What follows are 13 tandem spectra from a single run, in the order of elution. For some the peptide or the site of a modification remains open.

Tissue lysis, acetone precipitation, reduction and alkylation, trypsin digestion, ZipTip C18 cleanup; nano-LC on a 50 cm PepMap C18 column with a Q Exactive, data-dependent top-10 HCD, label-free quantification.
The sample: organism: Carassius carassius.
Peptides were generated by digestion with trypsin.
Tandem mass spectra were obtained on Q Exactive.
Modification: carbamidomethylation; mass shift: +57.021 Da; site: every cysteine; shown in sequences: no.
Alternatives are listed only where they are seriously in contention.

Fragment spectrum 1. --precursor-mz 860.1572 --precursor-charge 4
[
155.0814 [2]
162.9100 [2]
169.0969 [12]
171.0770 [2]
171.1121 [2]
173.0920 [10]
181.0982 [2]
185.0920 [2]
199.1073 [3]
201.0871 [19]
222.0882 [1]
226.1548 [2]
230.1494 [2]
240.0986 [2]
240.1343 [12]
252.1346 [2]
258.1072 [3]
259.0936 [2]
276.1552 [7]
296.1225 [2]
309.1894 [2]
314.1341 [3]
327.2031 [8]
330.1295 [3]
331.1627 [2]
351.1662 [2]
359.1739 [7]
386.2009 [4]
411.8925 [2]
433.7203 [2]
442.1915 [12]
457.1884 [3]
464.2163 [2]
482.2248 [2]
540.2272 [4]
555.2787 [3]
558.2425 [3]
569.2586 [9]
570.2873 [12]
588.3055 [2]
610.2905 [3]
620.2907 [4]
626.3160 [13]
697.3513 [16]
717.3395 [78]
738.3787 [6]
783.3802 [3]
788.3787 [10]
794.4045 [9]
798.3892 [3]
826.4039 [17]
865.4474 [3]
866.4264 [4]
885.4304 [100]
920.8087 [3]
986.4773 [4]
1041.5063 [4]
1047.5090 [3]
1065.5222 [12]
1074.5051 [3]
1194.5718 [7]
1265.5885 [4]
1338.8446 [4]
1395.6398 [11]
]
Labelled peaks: {"y2+ +KE": 276.1552, "y5+ +SEQ": 620.2907, "y6+ +P": 717.3395, "y6++": 359.1739, "y7+ +A": 788.3787, "y8+ +P": 885.4304, "y9+ +T": 986.4773, "b2+ +AE": 201.0871, "b3+ +E": 330.1295, "b6+ +PAA": 569.2586, "b8+ +PK": 794.4045, "b12+": 1194.5718, "y3-H2O+": 386.2009, "a2+": 173.0920, "internal PA": 169.0969, "internal PT-CO": 171.1121, "internal PT-H2O": 181.0982, "internal PS": 185.0920, "internal PT": 199.1073, "internal PK": 226.1548, "internal TK": 230.1494, "internal EQ-H2O": 240.0986, "internal PAA": 240.1343, "internal EQ": 258.1072, "internal EE": 259.0936, "internal PSE-H2O": 296.1225, "internal PTK-H2O": 309.1894, "internal PSE": 314.1341, "internal PTK": 327.2031, "internal PSEQ": 442.1915, "internal PAPSE": 482.2248, "internal PKEEA": 555.2787, "internal PTEET": 558.2425, "internal PSEQK": 570.2873, "internal PKEEAA": 626.3160}
Best match: AEEPAAPKEEAAAEPTKPTEETSSTPAPSEQKE
P(correct): 0.90
Calculated monoisotopic mass: 3436.6005 Da

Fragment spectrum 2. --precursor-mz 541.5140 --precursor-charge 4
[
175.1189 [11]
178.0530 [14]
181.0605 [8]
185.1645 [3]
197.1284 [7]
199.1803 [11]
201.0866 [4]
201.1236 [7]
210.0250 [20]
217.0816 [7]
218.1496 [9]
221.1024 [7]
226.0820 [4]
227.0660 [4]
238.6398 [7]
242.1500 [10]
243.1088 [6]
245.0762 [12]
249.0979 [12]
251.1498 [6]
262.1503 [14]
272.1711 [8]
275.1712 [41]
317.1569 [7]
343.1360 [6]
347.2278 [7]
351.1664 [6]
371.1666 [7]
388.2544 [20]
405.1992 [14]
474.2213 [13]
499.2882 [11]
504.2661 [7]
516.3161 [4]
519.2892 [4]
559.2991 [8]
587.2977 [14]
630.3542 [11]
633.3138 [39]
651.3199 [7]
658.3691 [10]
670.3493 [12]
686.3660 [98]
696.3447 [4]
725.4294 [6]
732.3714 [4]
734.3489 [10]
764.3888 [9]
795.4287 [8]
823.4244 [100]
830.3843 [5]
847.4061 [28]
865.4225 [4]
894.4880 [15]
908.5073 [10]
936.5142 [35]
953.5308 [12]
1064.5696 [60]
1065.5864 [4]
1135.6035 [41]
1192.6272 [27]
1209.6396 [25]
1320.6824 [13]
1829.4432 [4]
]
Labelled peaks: {"y3+ +SLK": 347.2278, "y6+ +HQL": 725.4294, "b5+": 651.3199, "b7+ +VD": 865.4225, "b2-H2O+": 249.0979, "b3-H2O+": 405.1992, "b4-H2O+": 504.2661, "b5-H2O+": 633.3138, "b5-H2O++": 317.1569, "b6-H2O+": 732.3714, "b7-H2O+": 847.4061}
Best match: EHRVEVDEDEAEHQLSLK
P(correct): 0.60

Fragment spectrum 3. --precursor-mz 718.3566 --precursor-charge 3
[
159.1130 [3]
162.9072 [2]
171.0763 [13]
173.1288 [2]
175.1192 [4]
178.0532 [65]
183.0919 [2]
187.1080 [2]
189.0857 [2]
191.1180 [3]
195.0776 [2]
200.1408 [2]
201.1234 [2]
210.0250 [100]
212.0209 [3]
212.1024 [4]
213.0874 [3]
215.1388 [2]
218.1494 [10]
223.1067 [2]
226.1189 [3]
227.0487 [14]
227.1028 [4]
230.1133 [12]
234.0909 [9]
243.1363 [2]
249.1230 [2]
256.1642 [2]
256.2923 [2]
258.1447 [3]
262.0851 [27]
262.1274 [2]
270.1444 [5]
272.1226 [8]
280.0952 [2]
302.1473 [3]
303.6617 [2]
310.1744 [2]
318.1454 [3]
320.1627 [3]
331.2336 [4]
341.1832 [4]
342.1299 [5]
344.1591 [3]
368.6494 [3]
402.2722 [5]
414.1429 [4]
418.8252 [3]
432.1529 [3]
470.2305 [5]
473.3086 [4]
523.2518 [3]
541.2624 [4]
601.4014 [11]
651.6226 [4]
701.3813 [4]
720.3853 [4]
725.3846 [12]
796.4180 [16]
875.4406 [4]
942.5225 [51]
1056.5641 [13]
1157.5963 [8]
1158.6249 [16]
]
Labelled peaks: {"y2+ +AK": 218.1494, "y3+ +L": 331.2336, "y4+ +A": 402.2722, "y5+ +A": 473.3086, "y6+ +K": 601.4014, "y9+ +PED": 942.5225, "y10+ +N": 1056.5641, "b2+ +TC": 262.0851, "y2-H2O+": 200.1408, "y2-NH3+": 201.1234, "b4-H2O+": 432.1529, "a2+": 234.0909, "internal AAL": 256.1642, "internal SVA": 258.1447, "internal PED": 342.1299, "internal PEDKA": 541.2624}
Best match: TCTSVAFTQTNPEDKAALAK
P(correct): 0.90
Calculated monoisotopic mass: 2152.0470 Da

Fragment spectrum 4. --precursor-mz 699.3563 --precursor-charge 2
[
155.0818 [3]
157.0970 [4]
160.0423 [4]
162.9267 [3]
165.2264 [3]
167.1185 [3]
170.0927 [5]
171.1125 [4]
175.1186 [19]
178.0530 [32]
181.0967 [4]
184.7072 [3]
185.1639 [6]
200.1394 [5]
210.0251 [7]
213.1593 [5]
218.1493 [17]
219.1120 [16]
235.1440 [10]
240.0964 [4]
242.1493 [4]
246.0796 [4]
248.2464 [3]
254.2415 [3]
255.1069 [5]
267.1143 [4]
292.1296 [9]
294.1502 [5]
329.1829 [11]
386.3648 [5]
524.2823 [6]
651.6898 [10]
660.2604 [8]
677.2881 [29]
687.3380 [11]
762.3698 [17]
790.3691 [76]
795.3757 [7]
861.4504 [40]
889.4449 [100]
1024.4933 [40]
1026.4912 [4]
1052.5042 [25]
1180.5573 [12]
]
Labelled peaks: {"y2+ +AK": 218.1493, "b5+": 677.2881, "b6+ +L": 790.3691, "b7+ +V": 889.4449, "b8+ +Y": 1052.5042, "b9+ +Q": 1180.5573, "y2-H2O+": 200.1394, "y3-NH3+": 329.1829, "b5-NH3+": 660.2604, "a7+": 861.4504, "internal LV-CO": 185.1639, "internal LV": 213.1593, "internal YQ": 292.1296}
Best match: (+42.01)-ADREYLVYQAK
P(correct): 0.99
Calculated monoisotopic mass: 1396.6987 Da

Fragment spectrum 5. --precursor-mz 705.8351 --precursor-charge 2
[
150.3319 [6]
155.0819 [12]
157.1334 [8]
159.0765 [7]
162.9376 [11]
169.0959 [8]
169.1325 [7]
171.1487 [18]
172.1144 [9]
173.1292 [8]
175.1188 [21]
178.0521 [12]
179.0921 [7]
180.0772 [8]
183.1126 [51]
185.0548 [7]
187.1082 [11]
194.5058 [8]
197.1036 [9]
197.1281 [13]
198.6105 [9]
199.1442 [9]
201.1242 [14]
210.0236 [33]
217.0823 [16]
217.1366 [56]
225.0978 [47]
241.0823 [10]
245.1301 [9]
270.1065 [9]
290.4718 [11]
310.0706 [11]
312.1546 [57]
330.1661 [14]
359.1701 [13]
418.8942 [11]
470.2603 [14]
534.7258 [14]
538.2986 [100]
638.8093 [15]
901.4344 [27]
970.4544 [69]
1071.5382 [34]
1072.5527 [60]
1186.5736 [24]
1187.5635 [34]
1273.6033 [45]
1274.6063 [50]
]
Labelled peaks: {"y1+ +R": 175.1188, "y4+ +IYS": 538.2986, "y7+ +FTD": 901.4344, "y9+ +GI": 1071.5382, "y10+ +D": 1186.5736, "y11+ +S": 1273.6033, "b2+ +HS": 225.0978, "a2+": 197.1036, "internal TDI-H2O": 312.1546, "internal TDI": 330.1661, "y11+ M+1": 1274.6063}
Best match: HSDGIFTDIYSR
P(correct): 0.99
Calculated monoisotopic mass: 1409.6575 Da

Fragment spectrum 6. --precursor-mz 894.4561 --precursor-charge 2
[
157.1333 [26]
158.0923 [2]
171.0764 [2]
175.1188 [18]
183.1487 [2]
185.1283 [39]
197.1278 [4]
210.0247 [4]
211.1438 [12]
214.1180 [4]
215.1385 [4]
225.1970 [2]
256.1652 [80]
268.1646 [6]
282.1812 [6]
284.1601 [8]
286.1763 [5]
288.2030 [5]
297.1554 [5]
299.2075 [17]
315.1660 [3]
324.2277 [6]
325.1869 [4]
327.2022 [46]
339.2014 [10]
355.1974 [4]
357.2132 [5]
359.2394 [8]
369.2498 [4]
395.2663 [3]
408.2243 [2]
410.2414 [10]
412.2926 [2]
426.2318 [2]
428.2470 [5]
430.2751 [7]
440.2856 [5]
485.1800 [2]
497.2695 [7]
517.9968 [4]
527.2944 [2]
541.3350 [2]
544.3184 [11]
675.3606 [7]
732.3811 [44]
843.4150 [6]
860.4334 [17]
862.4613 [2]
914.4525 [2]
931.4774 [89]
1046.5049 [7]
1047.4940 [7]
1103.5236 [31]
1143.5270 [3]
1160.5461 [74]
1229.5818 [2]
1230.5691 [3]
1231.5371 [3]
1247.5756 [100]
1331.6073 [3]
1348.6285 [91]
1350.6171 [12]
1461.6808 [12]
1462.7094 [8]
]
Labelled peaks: {"y1+ +R": 175.1188, "y2+ +I": 288.2030, "y3+ +A": 359.2394, "y4+ +A": 430.2751, "y5+ +N": 544.3184, "y6+ +M": 675.3606, "y7+ +G": 732.3811, "y8+ +Q": 860.4334, "y9+ +A": 931.4774, "y10+ +D": 1046.5049, "y11+ +G": 1103.5236, "y12+ +G": 1160.5461, "y13+ +S": 1247.5756, "y14+ +T": 1348.6285, "b2+ +AI": 185.1283, "b3+ +A": 256.1652, "b4+ +A": 327.2022, "b5+ +L": 440.2856, "b6+ +T": 541.3350, "y1-NH3+": 158.0923, "y5-NH3+": 527.2944, "y8-NH3+": 843.4150, "y9-NH3+": 914.4525, "y12-NH3+": 1143.5270, "y14-NH3+": 1331.6073, "a2+": 157.1333, "a4+": 299.2075, "a5+": 412.2926, "internal LT-H2O": 197.1278, "internal LT": 215.1385, "internal ALT-H2O": 268.1646, "internal ALT": 286.1763, "internal AALT": 357.2132, "internal IAAL": 369.2498}
Best match: AIAALTSGGDAQGMNAAIR
P(correct): 0.99
Calculated monoisotopic mass: 1786.8996 Da

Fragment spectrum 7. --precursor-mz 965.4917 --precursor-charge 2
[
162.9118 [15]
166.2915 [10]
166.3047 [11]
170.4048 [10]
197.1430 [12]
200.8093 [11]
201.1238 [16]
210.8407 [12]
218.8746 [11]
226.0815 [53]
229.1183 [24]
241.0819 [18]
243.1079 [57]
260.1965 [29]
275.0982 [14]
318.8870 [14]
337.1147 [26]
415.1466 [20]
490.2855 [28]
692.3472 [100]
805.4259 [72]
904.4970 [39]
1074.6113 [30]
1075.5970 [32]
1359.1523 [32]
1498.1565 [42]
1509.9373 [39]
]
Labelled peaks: {"y2+ +LK": 260.1965, "y4+ +TE": 490.2855, "y6+ +SD": 692.3472, "y7+ +I": 805.4259, "y8+ +V": 904.4970, "y10+ +GL": 1074.6113, "b2+ +VE": 229.1183, "a2+": 201.1238, "internal NQ": 243.1079}
Best match: VENQEGAQGLVISDTELK
P(correct): 0.90
Calculated monoisotopic mass: 1928.9691 Da

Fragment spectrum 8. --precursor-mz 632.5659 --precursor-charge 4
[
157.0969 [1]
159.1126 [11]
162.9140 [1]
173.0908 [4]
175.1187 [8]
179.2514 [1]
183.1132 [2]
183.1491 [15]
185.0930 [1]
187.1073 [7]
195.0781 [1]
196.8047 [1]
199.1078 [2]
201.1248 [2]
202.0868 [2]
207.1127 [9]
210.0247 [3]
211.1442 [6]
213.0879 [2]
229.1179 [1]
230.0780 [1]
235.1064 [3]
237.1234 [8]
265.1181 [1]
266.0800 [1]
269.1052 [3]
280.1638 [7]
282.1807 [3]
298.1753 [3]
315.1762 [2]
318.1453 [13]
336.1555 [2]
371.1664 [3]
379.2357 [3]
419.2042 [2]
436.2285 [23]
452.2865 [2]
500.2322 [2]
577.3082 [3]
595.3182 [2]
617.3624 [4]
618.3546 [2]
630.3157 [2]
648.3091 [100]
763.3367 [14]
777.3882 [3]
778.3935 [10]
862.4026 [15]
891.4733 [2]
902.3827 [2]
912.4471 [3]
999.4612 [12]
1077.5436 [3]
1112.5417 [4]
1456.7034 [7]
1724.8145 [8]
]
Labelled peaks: {"y1+ +R": 175.1187, "y3+ +NF": 436.2285, "y5+ +PD": 648.3091, "y6+ +D": 763.3367, "y7+ +V": 862.4026, "y8+ +H": 999.4612, "y8++": 500.2322, "y9+ +L": 1112.5417, "y12+ +SEK": 1456.7034, "y14+ +MH": 1724.8145, "y15++ +V": 912.4471, "b2+ +AT": 173.0908, "b3+ +Y": 336.1555, "y3-NH3+": 419.2042, "b3-H2O+": 318.1453, "internal SV-CO": 159.1126, "internal LS-H2O": 183.1132, "internal PL-CO": 183.1491, "internal DP-CO": 185.0930, "internal SV": 187.1073, "internal LS": 201.1248, "internal YA-CO": 207.1127, "internal PL": 211.1442, "internal DP": 213.0879, "internal DN": 230.0780, "internal YA": 235.1064, "internal TY-CO": 237.1234, "internal TY": 265.1181, "internal MH": 269.1052, "internal PLS-H2O": 280.1638, "internal APL": 282.1807, "internal PLS": 298.1753}
Best match: ATYAPLSVMHSEKLHVDPDNFR
P(correct): 0.99
Calculated monoisotopic mass: 2526.2325 Da

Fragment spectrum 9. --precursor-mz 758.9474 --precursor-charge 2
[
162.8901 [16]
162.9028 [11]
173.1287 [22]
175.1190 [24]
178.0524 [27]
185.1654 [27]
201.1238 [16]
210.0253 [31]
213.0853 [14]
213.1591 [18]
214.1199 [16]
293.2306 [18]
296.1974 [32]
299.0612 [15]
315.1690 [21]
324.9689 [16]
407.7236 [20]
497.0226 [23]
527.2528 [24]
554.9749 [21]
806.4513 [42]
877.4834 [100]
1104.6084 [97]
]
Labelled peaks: {"y1+ +R": 175.1190, "y7+": 806.4513, "y8+ +A": 877.4834, "y10+ +NI": 1104.6084, "b2+ +VI": 213.1591, "b3-H2O+": 296.1974, "a2+": 185.1654, "internal TV-CO": 173.1287, "internal TV": 201.1238, "internal VN": 214.1199}
Best match: VITVNIAGTFNVIR
P(correct): 0.90
Calculated monoisotopic mass: 1515.8773 Da

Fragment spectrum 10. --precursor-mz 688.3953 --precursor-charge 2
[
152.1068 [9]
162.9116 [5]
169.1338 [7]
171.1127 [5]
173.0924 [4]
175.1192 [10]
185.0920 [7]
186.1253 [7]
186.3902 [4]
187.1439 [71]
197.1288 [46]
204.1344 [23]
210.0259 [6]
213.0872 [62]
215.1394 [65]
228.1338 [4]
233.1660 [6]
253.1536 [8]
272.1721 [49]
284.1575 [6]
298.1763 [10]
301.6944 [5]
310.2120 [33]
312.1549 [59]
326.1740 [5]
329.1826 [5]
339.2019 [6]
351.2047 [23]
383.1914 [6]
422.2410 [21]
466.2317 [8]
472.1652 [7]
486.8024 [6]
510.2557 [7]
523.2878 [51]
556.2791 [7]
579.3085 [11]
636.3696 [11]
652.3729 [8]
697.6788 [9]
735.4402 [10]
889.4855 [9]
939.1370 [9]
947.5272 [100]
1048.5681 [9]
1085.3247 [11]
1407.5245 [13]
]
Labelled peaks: {"y2+ +GK": 204.1344, "y3+ +F": 351.2047, "y4+ +A": 422.2410, "y5+ +T": 523.2878, "y6+ +I": 636.3696, "y7+ +V": 735.4402, "y9+ +PD": 947.5272, "y10+ +T": 1048.5681, "b2+ +LT": 215.1394, "y2-H2O+": 186.1253, "b2-H2O+": 197.1288, "b3-H2O+": 310.2120, "a2+": 187.1439, "internal TA": 173.0924, "internal PD-CO": 185.0920, "internal PD": 213.0872, "internal PDV": 312.1549}
Best match: LTLTPDVITAFGK
P(correct): 0.99
Calculated monoisotopic mass: 1374.7759 Da

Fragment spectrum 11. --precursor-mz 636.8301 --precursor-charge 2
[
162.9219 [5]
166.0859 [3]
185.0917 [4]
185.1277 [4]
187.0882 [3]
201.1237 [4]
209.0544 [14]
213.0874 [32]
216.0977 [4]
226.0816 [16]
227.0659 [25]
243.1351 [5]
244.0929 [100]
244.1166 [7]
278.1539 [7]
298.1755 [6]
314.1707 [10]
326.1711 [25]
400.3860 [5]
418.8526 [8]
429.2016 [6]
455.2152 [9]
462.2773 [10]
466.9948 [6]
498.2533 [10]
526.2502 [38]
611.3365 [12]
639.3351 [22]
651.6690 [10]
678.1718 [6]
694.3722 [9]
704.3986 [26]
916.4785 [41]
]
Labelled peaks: {"y2+ +MK": 278.1539, "y4+ +AL": 462.2773, "y6+ +IE": 704.3986, "y8+ +PD": 916.4785, "b2+ +DQ": 244.0929, "b2-H2O+": 226.0816, "b2-NH3+": 227.0659, "a2+": 216.0977, "internal PD-CO": 185.0917, "internal AL": 185.1277, "internal PD": 213.0874, "internal IE": 243.1351, "internal IEA": 314.1707, "internal LPD": 326.1711, "internal DIEA": 429.2016, "internal PDIE": 455.2152, "internal PDIEA": 526.2502, "internal PDIEAL": 639.3351}
Best match: DQLPDIEALMK
P(correct): 0.99
Calculated monoisotopic mass: 1271.6431 Da

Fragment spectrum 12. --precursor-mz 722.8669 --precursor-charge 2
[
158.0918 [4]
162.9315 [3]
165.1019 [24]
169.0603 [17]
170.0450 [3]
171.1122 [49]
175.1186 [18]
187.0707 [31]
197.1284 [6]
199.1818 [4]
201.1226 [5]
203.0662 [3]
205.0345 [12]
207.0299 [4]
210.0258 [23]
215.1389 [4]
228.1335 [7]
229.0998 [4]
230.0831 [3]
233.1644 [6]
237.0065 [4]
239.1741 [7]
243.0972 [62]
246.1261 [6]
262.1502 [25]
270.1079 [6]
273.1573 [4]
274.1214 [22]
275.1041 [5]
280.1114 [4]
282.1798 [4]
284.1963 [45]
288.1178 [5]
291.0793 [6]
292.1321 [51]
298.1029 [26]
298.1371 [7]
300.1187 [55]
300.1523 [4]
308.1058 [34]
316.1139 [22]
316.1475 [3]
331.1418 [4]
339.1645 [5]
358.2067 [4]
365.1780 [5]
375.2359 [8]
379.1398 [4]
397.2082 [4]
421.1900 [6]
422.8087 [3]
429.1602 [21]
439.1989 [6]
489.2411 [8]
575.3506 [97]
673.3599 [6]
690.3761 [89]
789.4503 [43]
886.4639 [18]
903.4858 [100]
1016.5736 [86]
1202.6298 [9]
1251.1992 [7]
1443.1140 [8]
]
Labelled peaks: {"y1+ +R": 175.1186, "y2+ +S": 262.1502, "y3+ +I": 375.2359, "y5+ +SL": 575.3506, "y6+ +D": 690.3761, "y7+ +V": 789.4503, "y8+ +N": 903.4858, "y9+ +L": 1016.5736, "y11+ +GE": 1202.6298, "b2+ +(+42.01)-AE": 243.0972, "b3+ +G": 300.1187, "b4+ +E": 429.1602, "y1-NH3+": 158.0918, "y3-NH3+": 358.2067, "y8-NH3+": 886.4639, "internal EG-H2O": 169.0603, "internal EG": 187.0707, "internal SL": 201.1226, "internal DS": 203.0662, "internal LN": 228.1335, "internal EGE-H2O": 298.1029, "internal DSL-H2O": 298.1371, "internal GEL": 300.1523, "internal EGE": 316.1139, "internal DSL": 316.1475}
Best match: (+42.01)-AEGELNVDSLISR
P(correct): 0.99
Calculated monoisotopic mass: 1443.7205 Da

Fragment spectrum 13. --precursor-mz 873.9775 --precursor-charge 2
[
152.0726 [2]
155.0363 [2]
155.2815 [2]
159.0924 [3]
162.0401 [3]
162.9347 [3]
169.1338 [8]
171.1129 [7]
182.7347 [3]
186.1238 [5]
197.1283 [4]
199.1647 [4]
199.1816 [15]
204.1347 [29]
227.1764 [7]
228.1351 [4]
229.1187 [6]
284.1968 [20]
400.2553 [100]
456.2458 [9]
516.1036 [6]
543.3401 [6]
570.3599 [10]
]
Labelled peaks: {"y2+ +GK": 204.1347, "y4+ +PV": 400.2553, "y6+ +GI": 570.3599, "b2+ +IL": 227.1764, "b3+ +G": 284.1968, "y2-H2O+": 186.1238, "a2+": 199.1816, "internal PV-CO": 169.1338, "internal LG": 171.1129, "internal PV": 197.1283, "internal GLG": 228.1351, "internal DL": 229.1187}
Best match: ILGLGDLGSYGMGIPVGK
P(correct): 0.90
Calculated monoisotopic mass: 1745.9386 Da